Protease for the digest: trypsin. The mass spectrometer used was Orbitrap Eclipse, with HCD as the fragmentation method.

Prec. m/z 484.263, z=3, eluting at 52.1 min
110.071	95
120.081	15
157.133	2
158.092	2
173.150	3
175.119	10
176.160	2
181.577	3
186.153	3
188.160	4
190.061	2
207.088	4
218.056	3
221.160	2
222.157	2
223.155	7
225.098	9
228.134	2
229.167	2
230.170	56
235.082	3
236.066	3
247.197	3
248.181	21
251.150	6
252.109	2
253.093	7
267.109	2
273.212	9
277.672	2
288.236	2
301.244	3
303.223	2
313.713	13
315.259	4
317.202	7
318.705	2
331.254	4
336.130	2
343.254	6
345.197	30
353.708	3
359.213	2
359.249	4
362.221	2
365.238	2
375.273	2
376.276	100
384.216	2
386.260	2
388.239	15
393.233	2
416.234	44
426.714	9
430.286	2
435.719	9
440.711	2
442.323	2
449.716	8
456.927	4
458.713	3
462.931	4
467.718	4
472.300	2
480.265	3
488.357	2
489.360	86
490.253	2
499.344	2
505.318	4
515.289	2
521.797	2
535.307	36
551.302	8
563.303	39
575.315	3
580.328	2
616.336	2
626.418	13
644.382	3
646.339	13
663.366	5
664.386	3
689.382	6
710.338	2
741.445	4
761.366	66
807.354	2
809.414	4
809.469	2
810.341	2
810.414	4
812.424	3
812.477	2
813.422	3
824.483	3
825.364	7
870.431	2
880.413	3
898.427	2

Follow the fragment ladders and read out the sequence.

The 3+ precursor ion, m/z 484.263, has neutral mass 1449.767 Da.

Series: y; read from: C-terminus; start: water plus a proton (19.018):
y1 376.276: +357.258 = K(+229.16)
y2 489.360: +113.084 = L/I
y3 626.418: +137.058 = H
y4 741.445: +115.027 = D
From: last y ion; to: whole peptide (MH+); difference: 709.33 = residues left unassigned

b series, read from the N-terminus, starting from a proton (1.007):
b1 345.197: +344.190 = D with the terminal +229.16
b2 416.234: +71.037 = A
b3 563.303: +147.069 = F
b4 710.338: +147.035 = M(+15.99)
b5 825.364: +115.026 = D
From the last b ion to the whole peptide (MH+ - H2O): 607.40 = residues left unassigned

The matched sequence, (+229.16)-DAFM(+15.99)DHLK(+229.16), has a theoretical mass of 1449.769 Da. The mass differences alone cannot distinguish L from I.

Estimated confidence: 99%
Ions assigned: H immonium at 110.07 | F immonium at 120.08 | int. HL-CO at 223.16 | int. DH-CO at 225.10 | intact tag at 230.17 | int. HL at 251.15 | int. DH at 253.09 | y3++ at 313.71 | a1 at 317.20 | b1 at 345.20 | y1-NH3 at 359.25 | y4-H2O++ at 362.22 | y1 at 376.28 | a2 at 388.24 | b2 at 416.23 | precursor-CH4SO+++ at 462.93 | y2 at 489.36 | a3 at 535.31 | b3 at 563.30 | y3 at 626.42 | b4-CH4SO at 646.34 | b4 at 710.34 | y4 at 741.45 | b5-CH4SO at 761.37 | b5-H2O at 807.35 | y5-CH4SO at 824.48 | b5 at 825.36 | b6-CH4SO at 898.43